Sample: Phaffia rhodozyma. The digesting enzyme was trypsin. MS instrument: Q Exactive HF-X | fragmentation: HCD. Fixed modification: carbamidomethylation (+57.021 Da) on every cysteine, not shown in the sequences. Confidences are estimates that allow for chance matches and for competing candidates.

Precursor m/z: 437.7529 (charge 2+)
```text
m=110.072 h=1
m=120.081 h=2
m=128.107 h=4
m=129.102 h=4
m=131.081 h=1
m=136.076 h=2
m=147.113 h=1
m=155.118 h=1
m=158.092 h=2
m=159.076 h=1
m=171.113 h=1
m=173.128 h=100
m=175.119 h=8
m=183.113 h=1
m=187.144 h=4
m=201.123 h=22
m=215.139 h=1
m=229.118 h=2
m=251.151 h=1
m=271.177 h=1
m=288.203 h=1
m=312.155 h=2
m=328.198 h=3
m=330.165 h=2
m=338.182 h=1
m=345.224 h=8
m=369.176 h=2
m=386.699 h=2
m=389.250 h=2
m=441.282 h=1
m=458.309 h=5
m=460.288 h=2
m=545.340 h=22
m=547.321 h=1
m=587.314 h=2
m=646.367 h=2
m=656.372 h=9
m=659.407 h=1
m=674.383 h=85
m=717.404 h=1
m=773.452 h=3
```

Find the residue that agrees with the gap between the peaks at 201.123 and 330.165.
A residue mass of 129.043, that of glutamate (E), matches the observed gap of 129.042.

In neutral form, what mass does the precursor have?
873.491 Da, calculated as (m/z − 1.00728) × 2.

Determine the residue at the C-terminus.
Arginine (R)

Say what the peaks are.
  175.119 y1
  288.203 y2
  345.224 y3
  458.309 y4
  545.340 y5
  674.383 y6
  773.452 y7
  201.123 b2
  330.165 b3
  158.092 y1-NH3
  271.177 y2-NH3
  328.198 y3-NH3
  441.282 y4-NH3
  656.372 y6-H2O
  183.113 b2-H2O
  312.155 b3-H2O
  173.128 a2
  171.113 int(LG)
  229.118 int(VE)

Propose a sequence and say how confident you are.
{"TVESLGLR": 0.99}

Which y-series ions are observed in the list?
y1, y2, y3, y4, y5, y6 and y7.

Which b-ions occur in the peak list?
b2 and b3.

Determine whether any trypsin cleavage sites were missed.
No, none.

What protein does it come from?
Large ribosomal subunit protein mL59 domain-containing protein (A0A0F7SRH9), residues 19 to 26.